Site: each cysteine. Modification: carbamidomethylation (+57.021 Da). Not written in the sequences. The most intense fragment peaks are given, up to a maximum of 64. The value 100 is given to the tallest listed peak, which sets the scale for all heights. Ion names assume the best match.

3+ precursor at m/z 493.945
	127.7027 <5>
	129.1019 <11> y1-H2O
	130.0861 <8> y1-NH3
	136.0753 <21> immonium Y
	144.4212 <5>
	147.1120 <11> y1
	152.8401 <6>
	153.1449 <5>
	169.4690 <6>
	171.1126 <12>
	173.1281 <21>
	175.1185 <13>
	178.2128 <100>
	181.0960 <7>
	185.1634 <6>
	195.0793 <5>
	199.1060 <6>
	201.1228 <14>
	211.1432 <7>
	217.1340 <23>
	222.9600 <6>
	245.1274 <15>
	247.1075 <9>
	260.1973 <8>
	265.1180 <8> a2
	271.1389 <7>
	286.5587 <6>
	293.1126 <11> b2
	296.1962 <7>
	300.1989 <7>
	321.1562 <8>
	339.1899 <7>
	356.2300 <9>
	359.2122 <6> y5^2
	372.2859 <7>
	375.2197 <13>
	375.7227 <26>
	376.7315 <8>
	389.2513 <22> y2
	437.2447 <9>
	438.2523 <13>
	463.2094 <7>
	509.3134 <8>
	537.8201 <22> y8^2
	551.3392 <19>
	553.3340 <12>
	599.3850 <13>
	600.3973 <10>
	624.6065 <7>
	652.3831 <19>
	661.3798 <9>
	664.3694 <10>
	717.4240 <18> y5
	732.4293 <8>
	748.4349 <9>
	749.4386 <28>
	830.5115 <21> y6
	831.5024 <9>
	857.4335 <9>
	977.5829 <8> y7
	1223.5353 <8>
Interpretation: EYLPFLNTLK[GG]K
How sure: 99%
Modified residues: a diglycine remnant of ubiquitin on K10; Elemental formula: C70H110N16O19; Theoretical neutral mass: 1478.8133 Da; Intensity explained: 22%; Cleavages seen: 7 of 10; Protein: Elongator complex protein 1 (ELP1, O95163); Protein positions: 916-926; Organism: Homo sapiens

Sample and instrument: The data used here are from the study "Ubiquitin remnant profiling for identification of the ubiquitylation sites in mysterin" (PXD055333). Taxonomy: Homo sapiens. Experimental condition: strain: HEK293T; material: cells; genotype: mysterin RING finger mutant (H4014N) overexpression; extract: K-ε-GG ubiquitin remnant peptide enrichment. Proteins were cut into peptides with trypsin. The spectra come from Orbitrap Fusion Lumos, and fragmentation was by HCD.